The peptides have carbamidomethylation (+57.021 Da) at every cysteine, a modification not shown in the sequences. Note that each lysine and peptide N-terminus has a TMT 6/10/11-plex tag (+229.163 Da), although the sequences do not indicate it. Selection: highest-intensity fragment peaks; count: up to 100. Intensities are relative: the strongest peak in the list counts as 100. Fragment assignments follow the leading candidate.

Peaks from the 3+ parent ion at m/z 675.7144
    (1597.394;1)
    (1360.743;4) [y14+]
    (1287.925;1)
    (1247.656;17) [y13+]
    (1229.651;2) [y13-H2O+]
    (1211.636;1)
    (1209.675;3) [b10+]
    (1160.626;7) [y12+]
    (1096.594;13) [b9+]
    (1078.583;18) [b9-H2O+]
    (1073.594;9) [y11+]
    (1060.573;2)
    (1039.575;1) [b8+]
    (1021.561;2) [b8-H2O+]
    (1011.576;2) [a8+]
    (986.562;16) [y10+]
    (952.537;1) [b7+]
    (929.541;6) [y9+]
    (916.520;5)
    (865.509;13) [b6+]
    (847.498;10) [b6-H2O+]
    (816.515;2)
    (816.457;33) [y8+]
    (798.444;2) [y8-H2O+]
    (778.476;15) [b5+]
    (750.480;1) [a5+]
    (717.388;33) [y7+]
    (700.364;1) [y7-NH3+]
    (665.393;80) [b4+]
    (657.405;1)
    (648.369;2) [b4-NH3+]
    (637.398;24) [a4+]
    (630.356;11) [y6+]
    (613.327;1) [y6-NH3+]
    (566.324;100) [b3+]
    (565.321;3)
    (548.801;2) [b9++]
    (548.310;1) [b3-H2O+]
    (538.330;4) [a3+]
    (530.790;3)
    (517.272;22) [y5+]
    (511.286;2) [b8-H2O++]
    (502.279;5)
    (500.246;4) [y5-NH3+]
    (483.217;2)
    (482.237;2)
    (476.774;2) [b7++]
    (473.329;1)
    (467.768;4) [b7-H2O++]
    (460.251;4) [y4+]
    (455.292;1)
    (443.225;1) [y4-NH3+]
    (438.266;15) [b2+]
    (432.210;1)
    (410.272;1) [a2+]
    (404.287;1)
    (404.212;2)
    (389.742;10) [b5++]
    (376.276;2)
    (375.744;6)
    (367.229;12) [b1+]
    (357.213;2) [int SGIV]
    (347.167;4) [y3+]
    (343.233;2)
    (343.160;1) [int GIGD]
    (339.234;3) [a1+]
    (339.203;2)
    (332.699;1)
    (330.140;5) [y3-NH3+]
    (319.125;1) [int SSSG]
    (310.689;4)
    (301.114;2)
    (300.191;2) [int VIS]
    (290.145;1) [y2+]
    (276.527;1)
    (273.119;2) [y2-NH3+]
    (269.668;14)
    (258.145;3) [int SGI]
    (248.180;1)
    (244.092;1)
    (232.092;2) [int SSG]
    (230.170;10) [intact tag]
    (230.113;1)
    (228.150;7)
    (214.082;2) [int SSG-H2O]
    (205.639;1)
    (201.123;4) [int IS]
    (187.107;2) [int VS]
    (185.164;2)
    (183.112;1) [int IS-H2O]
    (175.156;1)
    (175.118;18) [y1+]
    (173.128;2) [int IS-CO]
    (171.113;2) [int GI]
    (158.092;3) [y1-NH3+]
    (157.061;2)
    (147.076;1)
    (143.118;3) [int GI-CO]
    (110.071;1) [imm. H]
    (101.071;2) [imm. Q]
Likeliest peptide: HAQVISSSGIVSLGIGDR (prob. 0.99)
Mods: only the fixed ones
Molecular formula: C84[13C]4H150N25[15N]O28
Theoretical neutral mass: 2024.1217 Da
Error: -0.2 ppm
Matched intensity: 87%
Observed mass: 2024.121 Da
Stretches of unproven order: none

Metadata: The sample material stems from Mus musculus. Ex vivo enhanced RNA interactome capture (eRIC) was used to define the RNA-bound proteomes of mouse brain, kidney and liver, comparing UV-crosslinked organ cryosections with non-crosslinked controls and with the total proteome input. Experimental condition: strain: C57BL/6J; genotype: wild type. For digestion, trypsin was used. Instrument used: Orbitrap Fusion Lumos.